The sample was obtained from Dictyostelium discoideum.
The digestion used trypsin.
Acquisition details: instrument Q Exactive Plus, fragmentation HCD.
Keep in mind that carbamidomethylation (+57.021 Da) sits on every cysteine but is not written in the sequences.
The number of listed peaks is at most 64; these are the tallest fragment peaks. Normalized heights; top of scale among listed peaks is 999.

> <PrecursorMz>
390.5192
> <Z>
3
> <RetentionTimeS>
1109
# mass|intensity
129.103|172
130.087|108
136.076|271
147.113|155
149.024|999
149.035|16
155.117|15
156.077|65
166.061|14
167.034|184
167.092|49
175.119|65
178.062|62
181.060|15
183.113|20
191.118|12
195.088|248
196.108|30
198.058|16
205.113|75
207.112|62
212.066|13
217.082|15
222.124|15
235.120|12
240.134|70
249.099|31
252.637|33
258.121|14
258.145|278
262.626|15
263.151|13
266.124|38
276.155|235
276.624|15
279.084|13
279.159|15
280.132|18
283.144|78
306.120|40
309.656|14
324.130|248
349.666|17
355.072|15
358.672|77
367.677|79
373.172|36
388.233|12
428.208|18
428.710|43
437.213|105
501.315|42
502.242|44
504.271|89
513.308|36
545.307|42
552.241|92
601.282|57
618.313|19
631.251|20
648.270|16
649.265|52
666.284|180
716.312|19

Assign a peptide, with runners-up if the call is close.
  GHELDNLDEK (confident, 99%)

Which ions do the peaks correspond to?
- y2-H2O, 258.15
- b2, 195.09
- b3, 324.13
- y2, 276.16
- b6, 666.28
- y1-H2O, 129.10
- y1, 147.11
- y1-NH3, 130.09
- b4, 437.21
- b5, 552.24
- y4, 504.27
- y5-NH3, 601.28
- a2, 167.09
- b3-H2O, 306.12
- y3-H2O, 373.17
- y4++, 252.64
- y5, 618.31
- y6-NH3, 716.31
- b6-H2O, 648.27
- b5++, 276.62
- y5++, 309.66

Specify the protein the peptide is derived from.
B box-type domain-containing protein (DDB_G0283255, Q54RD1), residues 409 to 418.

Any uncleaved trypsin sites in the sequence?
No missed sites.